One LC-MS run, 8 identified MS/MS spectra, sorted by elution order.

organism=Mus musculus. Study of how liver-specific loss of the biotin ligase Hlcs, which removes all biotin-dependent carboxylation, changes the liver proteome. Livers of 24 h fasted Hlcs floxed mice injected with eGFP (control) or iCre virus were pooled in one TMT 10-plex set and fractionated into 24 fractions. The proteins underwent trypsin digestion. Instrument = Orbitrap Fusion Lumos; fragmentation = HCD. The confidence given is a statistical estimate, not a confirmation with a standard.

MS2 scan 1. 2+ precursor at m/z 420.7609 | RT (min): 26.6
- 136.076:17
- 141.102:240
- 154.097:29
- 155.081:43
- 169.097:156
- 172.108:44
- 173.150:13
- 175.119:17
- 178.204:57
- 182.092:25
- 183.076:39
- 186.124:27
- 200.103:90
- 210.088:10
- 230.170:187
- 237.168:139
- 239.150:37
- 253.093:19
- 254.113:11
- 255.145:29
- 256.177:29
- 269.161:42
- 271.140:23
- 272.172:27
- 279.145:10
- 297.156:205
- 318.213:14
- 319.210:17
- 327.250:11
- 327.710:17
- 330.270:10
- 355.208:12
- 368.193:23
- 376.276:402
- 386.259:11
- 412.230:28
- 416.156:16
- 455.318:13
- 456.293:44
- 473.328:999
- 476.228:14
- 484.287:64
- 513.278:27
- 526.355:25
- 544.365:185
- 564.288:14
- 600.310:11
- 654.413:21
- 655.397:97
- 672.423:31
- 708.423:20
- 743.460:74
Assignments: 376.276 -> y1 +K(+229.16) | 473.328 -> y2 +P | 200.103 -> b3 +AAG | 271.140 -> b4 +A | 368.193 -> b5 +P | 455.318 -> y2-H2O | 182.092 -> b3-H2O | 172.108 -> a3 | 141.102 -> internal AP-CO | 169.097 -> internal AP | 297.156 -> internal AGAP | 230.170 -> intact tag
ID: AAGAPPK(+229.16) (good)
Calculated monoisotopic mass: 839.5068 Da | Matched intensity: 64% | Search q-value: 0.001 | Organism: Mus musculus

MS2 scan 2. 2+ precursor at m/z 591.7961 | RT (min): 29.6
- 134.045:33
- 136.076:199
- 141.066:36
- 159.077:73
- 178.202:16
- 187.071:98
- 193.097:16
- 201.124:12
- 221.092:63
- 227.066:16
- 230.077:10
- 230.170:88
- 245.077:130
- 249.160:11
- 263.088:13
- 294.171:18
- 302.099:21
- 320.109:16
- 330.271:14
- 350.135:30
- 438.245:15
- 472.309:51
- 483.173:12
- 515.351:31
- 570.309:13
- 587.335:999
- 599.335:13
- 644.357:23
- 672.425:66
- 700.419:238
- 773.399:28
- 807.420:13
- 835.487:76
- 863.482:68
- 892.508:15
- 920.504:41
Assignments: 134.045 -> y1 +D | 263.088 -> y2 +E | 320.109 -> y3 +G | 483.173 -> y4 +Y | 472.309 -> b2 +K(+229.16)N | 587.335 -> b3 +D | 700.419 -> b4 +I | 863.482 -> b5 +Y | 920.504 -> b6 +G | 245.077 -> y2-H2O | 302.099 -> y3-H2O | 570.309 -> b3-NH3 | 330.271 -> a1 | 672.425 -> a4 | 835.487 -> a5 | 892.508 -> a6 | 159.077 -> internal GE-CO | 187.071 -> internal GE | 193.097 -> internal YG-CO | 221.092 -> internal YG | 230.077 -> internal ND | 350.135 -> internal YGE | 136.076 -> imm. Y | 230.170 -> intact tag
ID: K(+229.16)NDIYGED (good)
Calculated monoisotopic mass: 1181.5767 Da | Matched intensity: 91% | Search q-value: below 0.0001 | Organism: Mus musculus

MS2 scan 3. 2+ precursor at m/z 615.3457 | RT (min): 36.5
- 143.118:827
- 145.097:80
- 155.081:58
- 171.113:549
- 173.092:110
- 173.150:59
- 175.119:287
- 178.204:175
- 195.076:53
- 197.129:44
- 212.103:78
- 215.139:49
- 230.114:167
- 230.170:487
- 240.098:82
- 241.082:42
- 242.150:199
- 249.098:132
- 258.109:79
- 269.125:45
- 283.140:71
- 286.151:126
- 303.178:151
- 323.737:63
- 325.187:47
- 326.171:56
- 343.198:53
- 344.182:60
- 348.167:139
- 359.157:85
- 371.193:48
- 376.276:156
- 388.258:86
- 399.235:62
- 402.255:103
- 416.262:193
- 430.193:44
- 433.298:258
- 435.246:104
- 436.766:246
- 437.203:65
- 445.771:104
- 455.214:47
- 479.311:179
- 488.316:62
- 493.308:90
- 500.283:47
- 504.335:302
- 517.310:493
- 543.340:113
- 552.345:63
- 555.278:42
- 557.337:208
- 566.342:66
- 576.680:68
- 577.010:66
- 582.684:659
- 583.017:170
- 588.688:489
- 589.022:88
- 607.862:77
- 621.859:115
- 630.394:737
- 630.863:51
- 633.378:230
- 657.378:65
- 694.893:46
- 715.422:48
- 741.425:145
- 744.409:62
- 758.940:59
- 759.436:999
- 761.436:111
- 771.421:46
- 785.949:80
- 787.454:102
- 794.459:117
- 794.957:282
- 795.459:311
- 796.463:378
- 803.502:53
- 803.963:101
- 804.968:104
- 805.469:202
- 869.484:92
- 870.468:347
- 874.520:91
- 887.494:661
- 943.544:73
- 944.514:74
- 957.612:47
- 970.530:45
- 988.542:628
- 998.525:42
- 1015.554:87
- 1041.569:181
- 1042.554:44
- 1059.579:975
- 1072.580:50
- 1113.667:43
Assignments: 175.119 -> y1 +R | 303.178 -> y2 +Q | 416.262 -> y3 +L | 517.310 -> y4 +T | 630.394 -> y5 +L | 759.436 -> y6 +E | 887.494 -> y7 +Q | 988.542 -> y8 +T | 1059.579 -> y9 +A | 171.113 -> b2 +AV | 242.150 -> b3 +A | 343.198 -> b4 +T | 286.151 -> y2-NH3 | 399.235 -> y3-NH3 | 500.283 -> y4-NH3 | 741.425 -> y6-H2O | 869.484 -> y7-H2O | 870.468 -> y7-NH3 | 435.246 -> y7-H2O 2+ | 970.530 -> y8-H2O | 1041.569 -> y9-H2O | 1042.554 -> y9-NH3 | 325.187 -> b4-H2O | 143.118 -> a2 | 145.097 -> internal AT-CO | 155.081 -> internal AT-H2O | 173.092 -> internal AT | 197.129 -> internal LT-H2O | 212.103 -> internal TQ-H2O | 215.139 -> internal LT | 230.114 -> internal TQ | 240.098 -> internal QE-H2O | 258.109 -> internal QE | 326.171 -> internal ELT-H2O | 344.182 -> internal ELT | 359.157 -> internal TQE | 371.193 -> internal QEL | 430.193 -> internal ATQE
ID: AVATQELTLQR (firm)
Calculated monoisotopic mass: 1228.6776 Da | Matched intensity: 53% | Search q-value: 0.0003 | Organism: Mus musculus

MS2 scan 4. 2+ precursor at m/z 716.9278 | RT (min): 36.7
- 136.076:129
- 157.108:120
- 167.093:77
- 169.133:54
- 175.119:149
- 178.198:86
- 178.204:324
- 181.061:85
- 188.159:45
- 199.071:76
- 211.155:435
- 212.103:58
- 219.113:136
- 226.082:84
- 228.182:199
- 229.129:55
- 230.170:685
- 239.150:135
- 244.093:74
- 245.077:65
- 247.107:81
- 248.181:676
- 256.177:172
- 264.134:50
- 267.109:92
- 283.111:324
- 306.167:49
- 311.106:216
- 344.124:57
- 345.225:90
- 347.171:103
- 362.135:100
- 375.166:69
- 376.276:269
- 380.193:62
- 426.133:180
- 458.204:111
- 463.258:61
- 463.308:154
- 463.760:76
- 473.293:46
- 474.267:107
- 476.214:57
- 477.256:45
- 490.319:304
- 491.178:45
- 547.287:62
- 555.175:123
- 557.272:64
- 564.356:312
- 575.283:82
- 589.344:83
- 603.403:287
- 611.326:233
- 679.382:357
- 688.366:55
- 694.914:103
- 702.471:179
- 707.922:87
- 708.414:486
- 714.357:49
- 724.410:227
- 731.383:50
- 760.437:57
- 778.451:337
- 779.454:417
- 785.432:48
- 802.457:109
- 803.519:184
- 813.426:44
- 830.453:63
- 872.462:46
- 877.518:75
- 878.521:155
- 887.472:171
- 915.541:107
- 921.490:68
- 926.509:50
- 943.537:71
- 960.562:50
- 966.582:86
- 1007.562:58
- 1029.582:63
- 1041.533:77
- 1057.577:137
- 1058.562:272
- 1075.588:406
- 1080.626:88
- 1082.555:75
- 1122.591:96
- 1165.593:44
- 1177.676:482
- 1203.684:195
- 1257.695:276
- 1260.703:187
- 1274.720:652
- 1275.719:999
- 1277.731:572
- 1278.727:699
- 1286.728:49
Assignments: 376.276 -> y1 +K(+229.16) | 490.319 -> y2 +N | 603.403 -> y3 +I | 702.471 -> y4 +V | 803.519 -> y5 +T | 966.582 -> y6 +Y | 1080.626 -> y8 +GG | 1177.676 -> y9 +P | 589.344 -> y9 2+ | 256.177 -> b2 +RV | 731.383 -> b7 | 830.453 -> b8 +V | 943.537 -> b9 +I | 1057.577 -> b10 +N | 473.293 -> y2-NH3 | 239.150 -> b2-NH3 | 714.357 -> b7-NH3 | 813.426 -> b8-NH3 | 926.509 -> b9-NH3 | 463.760 -> b9-NH3 2+ | 228.182 -> a2 | 802.457 -> a8 | 915.541 -> a9 | 1029.582 -> a10 | 707.922 -> p-H2O 2+ | 708.414 -> p-NH3 2+ | 212.103 -> internal PGG | 375.166 -> internal PGGY | 476.214 -> internal PGGYT | 575.283 -> internal PGGYTV | 136.076 -> imm. Y | 230.170 -> intact tag
ID: RVPGGYTVINK(+229.16) (firm)
Calculated monoisotopic mass: 1431.8401 Da | Matched intensity: 29% | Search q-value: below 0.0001 | Organism: Mus musculus

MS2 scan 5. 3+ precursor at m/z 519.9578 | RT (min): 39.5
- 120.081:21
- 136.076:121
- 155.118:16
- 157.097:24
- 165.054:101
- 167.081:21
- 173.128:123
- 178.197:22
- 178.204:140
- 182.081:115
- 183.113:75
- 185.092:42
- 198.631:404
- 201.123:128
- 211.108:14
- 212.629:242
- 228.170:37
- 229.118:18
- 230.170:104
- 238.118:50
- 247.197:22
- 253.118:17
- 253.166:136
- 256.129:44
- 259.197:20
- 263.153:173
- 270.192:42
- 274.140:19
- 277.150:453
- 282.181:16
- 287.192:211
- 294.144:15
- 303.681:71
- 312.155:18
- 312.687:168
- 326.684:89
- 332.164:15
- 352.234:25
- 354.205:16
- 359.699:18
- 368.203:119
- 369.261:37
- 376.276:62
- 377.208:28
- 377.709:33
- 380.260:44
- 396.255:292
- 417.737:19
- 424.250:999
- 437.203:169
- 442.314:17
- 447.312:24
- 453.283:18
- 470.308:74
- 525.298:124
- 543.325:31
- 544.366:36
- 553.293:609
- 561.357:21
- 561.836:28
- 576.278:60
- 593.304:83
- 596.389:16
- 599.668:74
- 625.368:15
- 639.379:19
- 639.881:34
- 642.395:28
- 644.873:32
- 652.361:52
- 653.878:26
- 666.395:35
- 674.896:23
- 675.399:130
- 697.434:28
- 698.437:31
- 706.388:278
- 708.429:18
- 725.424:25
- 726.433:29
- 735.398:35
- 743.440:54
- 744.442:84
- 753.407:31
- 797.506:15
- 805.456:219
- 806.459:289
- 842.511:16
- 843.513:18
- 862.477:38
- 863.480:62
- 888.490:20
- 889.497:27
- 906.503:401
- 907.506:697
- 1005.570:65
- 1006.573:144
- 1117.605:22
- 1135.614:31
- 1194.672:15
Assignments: 182.081 -> y1 +Y | 253.118 -> y2 +A | 437.203 -> y4 +PS | 593.304 -> y5 +R | 706.388 -> y6 +L | 805.456 -> y7 +V | 906.503 -> y8 +T | 1005.570 -> y9 +V | 287.192 -> b1 +(+229.16)-G | 424.250 -> b2 +H | 212.629 -> b2 2+ | 553.293 -> b3 +E | 277.150 -> b3 2+ | 652.361 -> b4 +V | 326.684 -> b4 2+ | 753.407 -> b5 +T | 377.208 -> b5 2+ | 576.278 -> y5-NH3 | 888.490 -> y8-H2O | 735.398 -> b5-H2O | 368.203 -> b5-H2O 2+ | 417.737 -> b6-H2O 2+ | 259.197 -> a1 | 396.255 -> a2 | 525.298 -> a3 | 157.097 -> internal PS-CO | 167.081 -> internal PS-H2O | 173.128 -> internal VT-CO | 183.113 -> internal VT-H2O | 185.092 -> internal PS | 201.123 -> internal VT | 211.108 -> internal EV-H2O | 229.118 -> internal EV | 238.118 -> internal PSA-H2O | 256.129 -> internal PSA | 270.192 -> internal LR | 369.261 -> internal VLR | 470.308 -> internal TVLR | 136.076 -> imm. Y | 230.170 -> intact tag
ID: (+229.16)-GHEVTVLRPSAY (firm)
Calculated monoisotopic mass: 1556.8514 Da | Matched intensity: 60% | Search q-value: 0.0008 | Specificity: one end was not made by the enzyme

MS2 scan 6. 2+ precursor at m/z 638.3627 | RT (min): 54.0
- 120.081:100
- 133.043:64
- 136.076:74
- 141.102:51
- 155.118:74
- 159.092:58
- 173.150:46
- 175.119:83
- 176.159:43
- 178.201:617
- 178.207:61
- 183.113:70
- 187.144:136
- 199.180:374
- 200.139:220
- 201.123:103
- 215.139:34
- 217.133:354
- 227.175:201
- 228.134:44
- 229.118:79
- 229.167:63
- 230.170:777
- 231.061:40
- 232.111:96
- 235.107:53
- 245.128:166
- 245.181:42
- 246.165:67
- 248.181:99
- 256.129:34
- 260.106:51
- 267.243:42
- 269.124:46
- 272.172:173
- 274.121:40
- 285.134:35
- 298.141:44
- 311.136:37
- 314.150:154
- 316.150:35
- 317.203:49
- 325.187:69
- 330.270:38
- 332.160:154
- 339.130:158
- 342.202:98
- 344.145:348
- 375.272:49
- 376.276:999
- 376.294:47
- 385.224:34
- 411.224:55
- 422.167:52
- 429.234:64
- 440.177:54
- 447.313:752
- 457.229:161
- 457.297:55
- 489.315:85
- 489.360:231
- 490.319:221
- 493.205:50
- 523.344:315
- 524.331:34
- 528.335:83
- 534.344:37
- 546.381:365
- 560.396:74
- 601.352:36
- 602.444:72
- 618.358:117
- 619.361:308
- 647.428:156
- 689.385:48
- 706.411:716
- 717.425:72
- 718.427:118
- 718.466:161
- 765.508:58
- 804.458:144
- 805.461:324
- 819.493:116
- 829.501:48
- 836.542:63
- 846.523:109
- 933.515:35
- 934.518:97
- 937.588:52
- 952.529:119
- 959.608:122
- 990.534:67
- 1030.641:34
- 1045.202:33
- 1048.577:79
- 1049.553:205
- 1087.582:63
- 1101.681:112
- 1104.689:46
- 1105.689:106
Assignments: 376.276 -> y1 +K(+229.16) | 447.313 -> y2 +A | 546.381 -> y3 +V | 706.411 -> y4 +C(+57.02) | 819.493 -> y5 +I | 934.518 -> y6 +D | 1049.553 -> y7 +D | 227.175 -> b2 +IL | 342.202 -> b3 +D | 457.229 -> b4 +D | 689.385 -> y4-NH3 | 199.180 -> a2 | 429.234 -> a4 | 344.145 -> internal LDD | 133.043 -> imm. C(cam) | 230.170 -> intact tag
ID: ILDDIC(+57.02)VAK(+229.16) (firm)
Calculated monoisotopic mass: 1274.7107 Da | Matched intensity: 40% | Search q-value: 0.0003 | Organism: Mus musculus

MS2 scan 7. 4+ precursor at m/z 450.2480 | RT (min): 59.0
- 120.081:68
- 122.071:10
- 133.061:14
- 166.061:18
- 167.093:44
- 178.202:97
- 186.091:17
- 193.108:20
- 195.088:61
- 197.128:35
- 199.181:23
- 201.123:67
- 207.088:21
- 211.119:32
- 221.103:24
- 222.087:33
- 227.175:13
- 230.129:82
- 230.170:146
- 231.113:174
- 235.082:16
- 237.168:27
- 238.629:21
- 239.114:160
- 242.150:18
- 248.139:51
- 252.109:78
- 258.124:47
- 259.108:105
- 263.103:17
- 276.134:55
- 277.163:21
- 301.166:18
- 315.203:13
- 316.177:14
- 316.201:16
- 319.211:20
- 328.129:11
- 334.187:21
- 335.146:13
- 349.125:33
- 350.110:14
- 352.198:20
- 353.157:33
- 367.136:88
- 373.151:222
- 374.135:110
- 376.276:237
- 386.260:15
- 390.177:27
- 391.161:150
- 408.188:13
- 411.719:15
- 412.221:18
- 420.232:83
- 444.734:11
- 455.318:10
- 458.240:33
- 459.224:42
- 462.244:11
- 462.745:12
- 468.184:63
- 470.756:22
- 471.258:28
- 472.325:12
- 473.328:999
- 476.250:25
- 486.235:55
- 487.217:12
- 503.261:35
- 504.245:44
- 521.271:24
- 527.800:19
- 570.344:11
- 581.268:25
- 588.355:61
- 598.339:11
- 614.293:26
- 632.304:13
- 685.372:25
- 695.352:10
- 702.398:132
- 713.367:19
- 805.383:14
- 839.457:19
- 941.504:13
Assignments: 376.276 -> y1 +K(+229.16) | 473.328 -> y2 +P | 237.168 -> y2 2+ | 588.355 -> y3 +D | 702.398 -> y4 +N | 839.457 -> y5 +H | 420.232 -> y5 2+ | 470.756 -> y6 2+ +T | 276.134 -> b2 +QF | 391.161 -> b3 +D | 504.245 -> b4 +I | 632.304 -> b5 +Q | 455.318 -> y2-H2O | 570.344 -> y3-H2O | 685.372 -> y4-NH3 | 411.719 -> y5-NH3 2+ | 462.244 -> y6-NH3 2+ | 258.124 -> b2-H2O | 259.108 -> b2-NH3 | 373.151 -> b3-H2O | 374.135 -> b3-NH3 | 486.235 -> b4-H2O | 487.217 -> b4-NH3 | 614.293 -> b5-H2O | 941.504 -> b8-H2O | 248.139 -> a2 | 476.250 -> a4 | 199.181 -> internal LL-CO | 211.119 -> internal TH-CO | 221.103 -> internal TH-H2O | 227.175 -> internal LL | 239.114 -> internal TH | 242.150 -> internal IQ | 252.109 -> internal HN | 263.103 -> internal FD | 334.187 -> internal LTH-H2O | 335.146 -> internal THN-H2O | 352.198 -> internal LTH | 353.157 -> internal THN | 367.136 -> internal HND | 468.184 -> internal THND | 120.081 -> imm. F | 230.170 -> intact tag | 462.745 -> y6-NH3 2+ 13C
ID: QFDIQLLTHNDPK(+229.16) (firm)
Calculated monoisotopic mass: 1796.9624 Da | Matched intensity: 73% | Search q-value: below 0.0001 | Organism: Mus musculus

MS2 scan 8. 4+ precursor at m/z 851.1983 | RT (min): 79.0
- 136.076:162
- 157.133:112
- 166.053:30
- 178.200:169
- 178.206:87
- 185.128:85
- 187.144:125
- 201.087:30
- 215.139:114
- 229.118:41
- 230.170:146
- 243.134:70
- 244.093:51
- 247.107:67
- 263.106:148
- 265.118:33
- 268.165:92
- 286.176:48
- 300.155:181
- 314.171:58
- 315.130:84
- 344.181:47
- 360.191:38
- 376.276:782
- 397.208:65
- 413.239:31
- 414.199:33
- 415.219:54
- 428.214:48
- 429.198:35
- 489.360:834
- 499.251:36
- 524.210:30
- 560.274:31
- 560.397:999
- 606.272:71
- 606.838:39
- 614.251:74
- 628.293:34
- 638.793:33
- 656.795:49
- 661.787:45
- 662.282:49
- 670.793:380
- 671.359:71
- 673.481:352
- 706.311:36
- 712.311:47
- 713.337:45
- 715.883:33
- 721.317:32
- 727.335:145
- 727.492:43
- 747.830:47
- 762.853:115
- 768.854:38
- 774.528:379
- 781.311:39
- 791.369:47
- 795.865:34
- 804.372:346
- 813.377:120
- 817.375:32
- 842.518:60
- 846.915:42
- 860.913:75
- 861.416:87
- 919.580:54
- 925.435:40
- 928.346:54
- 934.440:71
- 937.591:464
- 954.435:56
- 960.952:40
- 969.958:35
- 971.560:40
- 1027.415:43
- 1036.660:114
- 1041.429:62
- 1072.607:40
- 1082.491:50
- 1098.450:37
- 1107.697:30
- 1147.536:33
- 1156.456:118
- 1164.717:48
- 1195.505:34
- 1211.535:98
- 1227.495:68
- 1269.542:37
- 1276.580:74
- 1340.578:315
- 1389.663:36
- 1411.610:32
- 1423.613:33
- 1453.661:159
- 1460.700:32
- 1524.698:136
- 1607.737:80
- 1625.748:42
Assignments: 376.276 -> y1 +K(+229.16) | 489.360 -> y2 +L | 560.397 -> y3 +A | 673.481 -> y4 +L | 774.528 -> y5 +T | 937.591 -> y6 +Y | 1036.660 -> y7 +V | 1107.697 -> y8 +A | 1164.717 -> y9 +G | 185.128 -> b2 +LA | 300.155 -> b3 +D | 413.239 -> b4 +L | 560.274 -> b5 +M(+15.99) | 817.375 -> b7 +EQ | 954.435 -> b8 +H | 1082.491 -> b9 +Q | 1211.535 -> b10 +E | 606.272 -> b10 2+ | 1340.578 -> b11 +E | 670.793 -> b11 2+ | 1453.661 -> b12 +L | 727.335 -> b12 2+ | 1524.698 -> b13 +A | 762.853 -> b13 2+ | 1625.748 -> b14 +T | 813.377 -> b14 2+ | 934.440 -> b16 2+ +IE | 969.958 -> b17 2+ +A | 919.580 -> y6-H2O | 1147.536 -> b10-CH4SO | 1276.580 -> b11-CH4SO | 661.787 -> b11-H2O 2+ | 662.282 -> b11-NH3 2+ | 1389.663 -> b12-CH4SO | 1460.700 -> b13-CH4SO | 1607.737 -> b14-H2O | 804.372 -> b14-H2O 2+ | 860.913 -> b15-H2O 2+ | 925.435 -> b16-H2O 2+ | 960.952 -> b17-H2O 2+ | 157.133 -> a2 | 187.144 -> internal TI-CO | 201.087 -> internal EA | 215.139 -> internal TI | 229.118 -> internal DL | 243.134 -> internal EL | 244.093 -> internal DAG | 247.107 -> internal YT-H2O | 265.118 -> internal YT | 268.165 -> internal LAT-H2O | 286.176 -> internal LAT | 314.171 -> internal ELA | 315.130 -> internal DAGA | 344.181 -> internal TIE | 415.219 -> internal ELAT | 429.198 -> internal EALD | 524.210 -> internal HQEE | 136.076 -> imm. Y | 230.170 -> intact tag | 861.416 -> b15-H2O 2+ 13C
ID: LADLM(+15.99)EQHQEELATIEALDAGAVYTLALK(+229.16) (firm)
Calculated monoisotopic mass: 3400.7639 Da | Matched intensity: 80% | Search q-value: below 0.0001 | Organism: Mus musculus